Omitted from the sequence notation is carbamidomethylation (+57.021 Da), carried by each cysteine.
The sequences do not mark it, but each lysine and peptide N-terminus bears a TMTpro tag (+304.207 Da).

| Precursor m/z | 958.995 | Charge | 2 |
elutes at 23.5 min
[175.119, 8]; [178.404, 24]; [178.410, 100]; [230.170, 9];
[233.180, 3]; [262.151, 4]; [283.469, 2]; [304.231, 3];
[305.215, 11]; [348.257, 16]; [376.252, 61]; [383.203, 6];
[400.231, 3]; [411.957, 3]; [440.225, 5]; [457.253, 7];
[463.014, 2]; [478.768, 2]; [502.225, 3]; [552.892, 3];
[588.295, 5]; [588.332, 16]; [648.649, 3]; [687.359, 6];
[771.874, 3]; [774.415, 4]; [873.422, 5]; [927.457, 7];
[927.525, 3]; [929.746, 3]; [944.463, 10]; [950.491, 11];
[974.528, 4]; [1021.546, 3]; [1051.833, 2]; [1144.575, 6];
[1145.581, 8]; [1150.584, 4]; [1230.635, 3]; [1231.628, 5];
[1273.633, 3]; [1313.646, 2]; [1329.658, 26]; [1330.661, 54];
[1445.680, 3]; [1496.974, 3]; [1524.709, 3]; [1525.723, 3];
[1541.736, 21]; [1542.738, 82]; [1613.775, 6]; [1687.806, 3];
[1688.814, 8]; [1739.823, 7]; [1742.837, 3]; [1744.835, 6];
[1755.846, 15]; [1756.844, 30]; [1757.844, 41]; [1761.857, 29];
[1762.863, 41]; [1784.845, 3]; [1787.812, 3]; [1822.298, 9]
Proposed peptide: APDGQTVAGEVMGPQR
Estimated confidence: very strong, 99%
PTMs: only the fixed ones
Calculated monoisotopic mass: 1915.9747 Da
Intensity explained: 29%
Bonds covered: 10 of 15
Source protein: WD repeat-containing protein 44 (WDR44, Q5JSH3)
Protein positions: 324-339
Order not shown by the fragments: P2-D3, G4-Q5, T6-V7, G9-E10, P14-Q15
Fragment assignments:
- 175.119: y1
- 305.215: tag ion
- 348.257: a1
- 376.252: b1
- 383.203: y3-NH3
- 400.231: y3
- 440.225: y4-NH3
- 457.253: y4
- 588.295: y5
- 588.332: b3
- 687.359: y6
- 873.422: y8
- 944.463: y9
- 950.491: precursor-NH3++
- 1144.575: y11
- 1230.635: b10
- 1329.658: y13
- 1524.709: y15-NH3
- 1525.723: y15-NH3 isotope
- 1541.736: y15

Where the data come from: organism=Homo sapiens. The protease here was trypsin. Spectra were acquired by HCD fragmentation; the instrument was Orbitrap Fusion Lumos.